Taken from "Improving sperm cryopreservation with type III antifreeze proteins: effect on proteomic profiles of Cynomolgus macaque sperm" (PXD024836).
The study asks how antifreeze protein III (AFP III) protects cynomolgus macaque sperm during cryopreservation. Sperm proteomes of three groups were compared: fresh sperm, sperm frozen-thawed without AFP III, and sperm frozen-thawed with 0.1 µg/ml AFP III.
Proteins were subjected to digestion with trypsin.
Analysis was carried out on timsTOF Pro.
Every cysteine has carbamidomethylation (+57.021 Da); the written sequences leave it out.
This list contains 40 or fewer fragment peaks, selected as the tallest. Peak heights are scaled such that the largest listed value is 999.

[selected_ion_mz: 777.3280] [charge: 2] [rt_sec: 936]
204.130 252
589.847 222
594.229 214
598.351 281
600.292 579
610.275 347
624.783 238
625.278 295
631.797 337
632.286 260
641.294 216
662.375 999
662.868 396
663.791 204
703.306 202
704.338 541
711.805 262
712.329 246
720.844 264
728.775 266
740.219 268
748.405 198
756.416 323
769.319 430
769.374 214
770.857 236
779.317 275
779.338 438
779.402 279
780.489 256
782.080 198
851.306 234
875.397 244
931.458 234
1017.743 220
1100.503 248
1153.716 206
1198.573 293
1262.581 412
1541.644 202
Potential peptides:
  MCPSM(+15.99)NLFSHGTR	more likely than not, 75%
Precursor neutral mass: 1552.641 Da
Interpreted peaks: 704.338 y6 | 931.458 y8 | 1262.581 y11 | 631.797 y11 2+ | 711.805 y12 2+ | 1198.573 y11-CH4SO | 703.306 y12-NH3 2+